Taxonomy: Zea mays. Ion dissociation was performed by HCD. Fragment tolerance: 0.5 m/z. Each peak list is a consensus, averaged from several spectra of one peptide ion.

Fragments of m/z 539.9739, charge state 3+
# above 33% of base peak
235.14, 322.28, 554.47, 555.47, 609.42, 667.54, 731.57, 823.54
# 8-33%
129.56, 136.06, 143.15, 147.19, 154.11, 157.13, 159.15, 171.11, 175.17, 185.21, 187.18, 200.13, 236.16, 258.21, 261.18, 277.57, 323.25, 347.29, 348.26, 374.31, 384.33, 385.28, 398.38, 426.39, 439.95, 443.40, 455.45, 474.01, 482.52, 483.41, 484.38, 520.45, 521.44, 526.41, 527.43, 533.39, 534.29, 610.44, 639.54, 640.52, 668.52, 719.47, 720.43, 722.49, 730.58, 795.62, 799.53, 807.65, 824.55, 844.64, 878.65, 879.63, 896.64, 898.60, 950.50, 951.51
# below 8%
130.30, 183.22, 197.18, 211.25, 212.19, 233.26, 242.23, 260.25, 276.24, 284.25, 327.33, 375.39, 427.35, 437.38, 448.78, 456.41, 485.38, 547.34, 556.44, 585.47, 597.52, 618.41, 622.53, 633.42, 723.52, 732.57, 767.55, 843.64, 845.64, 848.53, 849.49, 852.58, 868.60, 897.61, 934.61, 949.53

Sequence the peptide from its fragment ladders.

The neutral mass calculated from the precursor m/z 539.9739 and charge 3+ is 1616.900 Da.

y series, read from the C-terminus, beginning at water plus a proton (19.018):
y1 175.17: +156.15 = R
y2 322.28: +147.11 = F
y3 437.38: +115.10 = D
y5 609.42: +172.04 = possibly A + T, or D + G (order not shown)
y6 722.49: +113.07 = L/I
y7 823.54: +101.05 = T
Between the last y ion and the whole peptide (MH+): 794.37 = residues left unassigned

From a start of one proton (1.007), the b ions read from the N-terminal end:
b? 327.33: +326.32 = a gap consistent with Y + Y
b? 426.39: +99.06 = V
b? 554.47: +128.08 = K/Q
b? 667.54: +113.07 = L/I
b? 795.62: +128.08 = K/Q
b? 896.64: +101.02 = T

These singly charged ions give only part of the sequence: [326.32]V(K/Q)L(K/Q)TL[172.04]DFR. L stands for leucine or isoleucine, which have the same mass.

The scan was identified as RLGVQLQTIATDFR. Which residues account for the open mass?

326.32: RLG, 326.207 by calculation
172.04: AT, 172.085 by calculation
Peptide mass: 1616.900 Da (calculated).

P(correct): 99%
Peaks accounted for:
mz,ion
175.17,y1
242.23,a2
322.28,y2
327.33,b3
398.38,b7++ or a4
426.39,b4
427.35,b4 13C
437.38,y3
448.78,b8++
526.41,a5
554.47,b5
555.47,b5 13C
609.42,y5
610.44,y5 13C
639.54,a6
667.54,b6
668.52,b6 13C
722.49,y6
723.52,y6 13C
731.57,y13++
795.62,b7
823.54,y7
824.55,y7 13C
878.65,b8-H2O
879.63,b8-H2O 13C
896.64,b8
897.61,b8 13C
934.61,y8-NH3